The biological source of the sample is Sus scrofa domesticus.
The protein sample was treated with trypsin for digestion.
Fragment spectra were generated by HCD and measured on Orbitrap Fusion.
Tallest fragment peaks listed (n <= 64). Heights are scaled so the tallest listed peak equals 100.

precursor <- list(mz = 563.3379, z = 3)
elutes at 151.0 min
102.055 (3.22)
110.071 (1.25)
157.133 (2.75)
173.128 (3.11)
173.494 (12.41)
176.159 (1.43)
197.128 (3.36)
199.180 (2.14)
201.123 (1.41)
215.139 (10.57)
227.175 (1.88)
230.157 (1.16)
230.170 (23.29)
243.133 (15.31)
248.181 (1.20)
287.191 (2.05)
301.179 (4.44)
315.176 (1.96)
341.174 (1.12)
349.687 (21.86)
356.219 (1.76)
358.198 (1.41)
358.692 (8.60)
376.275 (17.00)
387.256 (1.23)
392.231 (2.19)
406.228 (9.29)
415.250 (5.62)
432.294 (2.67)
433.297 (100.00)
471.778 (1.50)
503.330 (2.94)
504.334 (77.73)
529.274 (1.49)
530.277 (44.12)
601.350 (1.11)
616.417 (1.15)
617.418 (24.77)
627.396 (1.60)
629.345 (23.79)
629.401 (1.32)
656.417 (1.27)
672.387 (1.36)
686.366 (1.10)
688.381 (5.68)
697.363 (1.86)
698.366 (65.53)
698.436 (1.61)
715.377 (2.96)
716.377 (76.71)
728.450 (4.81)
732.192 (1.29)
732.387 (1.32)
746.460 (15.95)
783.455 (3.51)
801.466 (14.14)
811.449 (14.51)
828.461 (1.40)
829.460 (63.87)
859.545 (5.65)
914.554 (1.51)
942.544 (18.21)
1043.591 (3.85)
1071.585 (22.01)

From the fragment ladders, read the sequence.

With a charge of 3+, the precursor at m/z 563.3379 amounts to 1686.992 Da as a neutral molecule.

In the y series, reading runs from the C-terminus and begins at water plus a proton (19.018):
y1 376.275: +357.257 = K(+229.16)
y2 433.297: +57.022 = G
y3 504.334: +71.037 = A
y4 617.418: +113.084 = L/I
y5 746.460: +129.042 = E
y6 859.545: +113.085 = L/I
Spacing between the final y ion and MH+: 828.45 = unidentified residues

We read the b series from the N-terminus, starting from a proton (1.007):
b1 287.191: +286.184 = G with the terminal +229.16
b2 415.250: +128.059 = Q
b3 530.277: +115.027 = D
b4 629.345: +99.068 = V
b5 716.377: +87.032 = S
b6 829.460: +113.083 = L/I
b7 942.544: +113.084 = L/I
b8 1071.585: +129.041 = E

matched_peptide = (+229.16)-GQDVSILEIAGK(+229.16); calculated_mass = 1686.992 Da. Telling L from I takes more than these masses.

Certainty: 0.99
Matched peaks: y1 (376.275), y2 (433.297), y3 (504.334), y4 (617.418), y5 (746.460), y6 (859.545), b1 (287.191), b2 (415.250), b3 (530.277), b4 (629.345), b5 (716.377), b6 (829.460), b7 (942.544), b8 (1071.585), y5-H2O (728.450), b5-H2O (698.366), b6-H2O (811.449), a2 (387.256), a4 (601.350), a5 (688.381), a6 (801.466), a7 (914.554), a8 (1043.591), internal SI-CO (173.128), internal IL-CO (199.180), internal SI (201.123), internal LE-CO (215.139), internal IL (227.175), internal LE (243.133), internal ILE (356.219), E immonium (102.055), cleaved tag (230.170)